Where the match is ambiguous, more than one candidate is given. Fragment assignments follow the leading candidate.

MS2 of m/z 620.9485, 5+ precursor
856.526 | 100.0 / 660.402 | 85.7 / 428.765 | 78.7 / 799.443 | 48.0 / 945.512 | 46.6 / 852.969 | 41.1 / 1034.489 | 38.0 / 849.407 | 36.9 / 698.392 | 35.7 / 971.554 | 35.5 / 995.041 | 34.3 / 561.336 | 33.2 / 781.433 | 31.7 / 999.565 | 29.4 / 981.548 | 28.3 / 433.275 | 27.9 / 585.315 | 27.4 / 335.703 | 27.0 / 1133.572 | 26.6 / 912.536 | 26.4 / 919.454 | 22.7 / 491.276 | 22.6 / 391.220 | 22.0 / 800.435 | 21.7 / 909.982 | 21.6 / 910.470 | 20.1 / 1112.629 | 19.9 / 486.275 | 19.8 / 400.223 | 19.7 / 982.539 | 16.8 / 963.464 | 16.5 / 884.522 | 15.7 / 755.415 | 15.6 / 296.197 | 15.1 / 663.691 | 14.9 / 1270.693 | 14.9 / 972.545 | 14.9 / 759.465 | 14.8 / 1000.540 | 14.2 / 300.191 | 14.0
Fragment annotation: 433.275 = y4, 561.336 = y5, 660.402 = y6, 759.465 = y7, 856.526 = y8, 428.765 = y8++, 971.554 = y9, 486.275 = y9++, 1270.693 = y12, 852.969 = y16++, 909.982 = y17++, 945.512 = y18++, 995.041 = y19++, 663.691 = y19+++, 585.315 = b5, 698.392 = b6, 799.443 = b7, 400.223 = b7++, 912.536 = b8, 999.565 = b9, 1112.629 = b10, 781.433 = b22+++, 391.220 = b7-H2O++, 981.548 = b9-H2O, 982.539 = b9-NH3, 491.276 = b9-H2O++, 296.197 = int. PVV, 300.191 = int. SLV
Top candidate: VTNRNITLSLVANPSHLEAVDPVVQGKTK
How sure: very high
Runners-up: none close
Calculated mass: 3099.7040 Da | Explained intensity: 77% | Backbone bonds with an ion: 16 of 28 | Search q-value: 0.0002 | Protein match: 2-oxoglutarate dehydrogenase-like, mitochondrial (Ogdhl, E9Q7L0) | Taxon: Mus musculus | Residues the ladder does not order: V1-N5, P14-L17, E18-V20, G26-K29

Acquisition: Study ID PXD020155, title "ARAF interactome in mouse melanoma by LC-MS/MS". The biological source of the sample is Mus musculus. Experimental condition: strain: NRAS-mutated mouse melanoma cells; material: cultured melanoma cells; medium: HAM F-12 with 10% fetal bovine serum; extract: anti-ARAF immunoprecipitation, on-bead tryptic digest. Proteins were proteolysed with trypsin. Precursors were fragmented using HCD; instrument: Q Exactive HF-X.